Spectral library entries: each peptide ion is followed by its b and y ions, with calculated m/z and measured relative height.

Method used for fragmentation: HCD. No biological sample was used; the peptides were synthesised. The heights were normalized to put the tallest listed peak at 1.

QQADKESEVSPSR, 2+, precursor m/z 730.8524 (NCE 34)
(175.119 m/z, 0.34) "y1"
(257.124 m/z, 0.18) "b2"
(262.151 m/z, 0.03) "y2"
(328.162 m/z, 0.07) "b3"
(359.204 m/z, 0.36) "y3"
(443.188 m/z, 0.02) "b4"
(446.236 m/z, 0.51) "y4"
(509.762 m/z, 0.20) "y9++"
(545.304 m/z, 0.32) "y5"
(567.275 m/z, 0.08) "y10++"
(602.794 m/z, 0.12) "y11++"
(666.823 m/z, 0.06) "y12++"
(674.347 m/z, 0.20) "y6"
(700.326 m/z, 0.06) "b6"
(761.379 m/z, 1.00) "y7"
(890.421 m/z, 0.84) "y8"
(1018.516 m/z, 0.54) "y9"
(1133.543 m/z, 0.37) "y10"
(1204.580 m/z, 0.65) "y11"
(1286.586 m/z, 0.06) "b12"

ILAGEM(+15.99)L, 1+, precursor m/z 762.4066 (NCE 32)
(132.102 m/z, 0.02) "y1"
(227.175 m/z, 0.35) "b2"
(279.137 m/z, 1.00) "y2"
(298.213 m/z, 0.08) "b3"
(355.234 m/z, 0.06) "b4"
(408.180 m/z, 0.12) "y3"
(465.201 m/z, 0.17) "y4"
(484.277 m/z, 0.14) "b5"
(536.238 m/z, 0.39) "y5"
(631.312 m/z, 0.09) "b6"
(649.323 m/z, 0.14) "y6"

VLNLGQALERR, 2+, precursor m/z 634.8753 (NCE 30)
(175.119 m/z, 0.66) "y1"
(213.160 m/z, 0.43) "b2"
(327.203 m/z, 0.75) "b3"
(331.220 m/z, 1.00) "y2"
(415.236 m/z, 0.06) "y7++"
(440.287 m/z, 0.12) "b4"
(460.263 m/z, 0.04) "y3"
(471.778 m/z, 0.27) "y8++"
(528.799 m/z, 0.58) "y9++"
(585.341 m/z, 0.45) "y10++"
(644.384 m/z, 0.04) "y5"
(772.442 m/z, 0.04) "y6"
(829.464 m/z, 0.28) "y7"
(938.531 m/z, 0.17) "b9"
(942.548 m/z, 0.06) "y8"
(1056.591 m/z, 0.14) "y9"
(1094.632 m/z, 0.31) "b10"

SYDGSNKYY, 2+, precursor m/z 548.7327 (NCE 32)
(182.081 m/z, 0.59) "y1"
(251.103 m/z, 0.69) "b2"
(345.145 m/z, 0.14) "y2"
(366.130 m/z, 0.21) "b3"
(473.239 m/z, 0.24) "y3"
(587.282 m/z, 0.10) "y4"
(674.314 m/z, 0.08) "y5"
(731.336 m/z, 0.48) "y6"
(846.363 m/z, 1.00) "y7"
(915.384 m/z, 0.28) "b8"

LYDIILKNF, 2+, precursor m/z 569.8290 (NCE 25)
(166.086 m/z, 0.14) "y1"
(277.155 m/z, 0.46) "b2"
(280.129 m/z, 0.17) "y2"
(392.182 m/z, 0.77) "b3"
(408.224 m/z, 0.36) "y3"
(487.289 m/z, 0.02) "b8++"
(505.266 m/z, 0.32) "b4"
(513.287 m/z, 0.04) "y8++"
(521.308 m/z, 0.46) "y4"
(618.350 m/z, 0.23) "b5"
(634.392 m/z, 0.56) "y5"
(731.434 m/z, 0.09) "b6"
(747.476 m/z, 0.26) "y6"
(859.529 m/z, 0.04) "b7"
(862.503 m/z, 1.00) "y7"
(973.572 m/z, 0.12) "b8"
(1025.567 m/z, 0.18) "y8"

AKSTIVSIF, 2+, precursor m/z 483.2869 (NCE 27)
(166.086 m/z, 1.00) "y1"
(200.139 m/z, 0.05) "b2"
(279.170 m/z, 0.17) "y2"
(287.171 m/z, 0.01) "b3"
(344.205 m/z, 0.05) "b7++"
(366.202 m/z, 0.04) "y3"
(388.219 m/z, 0.02) "b4"
(465.271 m/z, 0.04) "y4"
(501.303 m/z, 0.12) "b5"
(600.372 m/z, 0.21) "b6"
(687.404 m/z, 0.51) "b7"
(766.435 m/z, 0.01) "y7"
(800.488 m/z, 0.31) "b8"

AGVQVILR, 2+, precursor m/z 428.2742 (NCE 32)
(129.066 m/z, 0.06) "b2"
(175.119 m/z, 0.55) "y1"
(228.134 m/z, 0.29) "b3"
(288.203 m/z, 0.21) "y2"
(314.711 m/z, 0.02) "y5++"
(356.193 m/z, 0.05) "b4"
(364.245 m/z, 0.03) "y6++"
(401.287 m/z, 0.40) "y3"
(500.355 m/z, 0.83) "y4"
(628.414 m/z, 1.00) "y5"
(727.482 m/z, 0.11) "y6"
(784.504 m/z, 0.16) "y7"

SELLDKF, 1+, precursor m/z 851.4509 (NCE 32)
(217.082 m/z, 0.82) "b2"
(294.181 m/z, 0.41) "y2"
(330.166 m/z, 1.00) "b3"
(409.208 m/z, 0.33) "y3"
(443.250 m/z, 0.13) "b4"
(522.292 m/z, 0.14) "y4"
(558.277 m/z, 0.11) "b5"
(635.376 m/z, 0.15) "y5"
(686.372 m/z, 0.03) "b6"